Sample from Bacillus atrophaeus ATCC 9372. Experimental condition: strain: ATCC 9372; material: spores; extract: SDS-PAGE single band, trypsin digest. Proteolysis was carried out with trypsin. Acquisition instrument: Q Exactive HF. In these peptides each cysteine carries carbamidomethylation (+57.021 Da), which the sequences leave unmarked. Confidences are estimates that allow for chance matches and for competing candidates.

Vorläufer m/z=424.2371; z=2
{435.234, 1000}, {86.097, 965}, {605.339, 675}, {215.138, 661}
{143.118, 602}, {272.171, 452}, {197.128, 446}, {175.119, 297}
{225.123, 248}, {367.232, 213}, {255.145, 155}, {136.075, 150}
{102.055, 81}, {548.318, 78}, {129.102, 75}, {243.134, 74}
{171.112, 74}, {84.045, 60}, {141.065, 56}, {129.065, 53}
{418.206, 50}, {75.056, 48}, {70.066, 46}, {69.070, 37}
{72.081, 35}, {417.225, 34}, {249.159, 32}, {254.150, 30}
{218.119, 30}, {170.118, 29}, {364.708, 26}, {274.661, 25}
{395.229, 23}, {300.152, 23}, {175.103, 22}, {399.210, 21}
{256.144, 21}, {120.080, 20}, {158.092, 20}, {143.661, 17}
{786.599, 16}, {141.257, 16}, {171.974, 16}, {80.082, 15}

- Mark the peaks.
  175.119 y1, 272.171 y2, 435.234 y3, 548.318 y4, 274.661 y4(2+), 605.339 y5, 243.134 b2, 300.152 b3, 158.092 y1-NH3, 255.145 y2-NH3, 417.225 y3-H2O, 418.206 y3-NH3, 225.123 b2-H2O, 395.229 b4-H2O, 102.055 a1, 215.138 a2, 143.118 internal LG-CO, 171.112 internal LG, 70.066 imm. P, 84.045 imm. E-H2O, 86.097 imm. L/I, 136.075 imm. Y

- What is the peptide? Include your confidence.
  ELGIYPR
ID confidence: secure, 99%

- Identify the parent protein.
  Transcription termination/antitermination protein NusA (nusA, A0ABM5LWM3), residues 345 to 351.

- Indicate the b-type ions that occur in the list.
  b2 and b3.

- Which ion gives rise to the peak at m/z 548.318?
  m/z 548.318 = y4; the last 4 residues (IYPR), charge 1+.

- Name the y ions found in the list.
  y1, y2, y3, y4 and y5.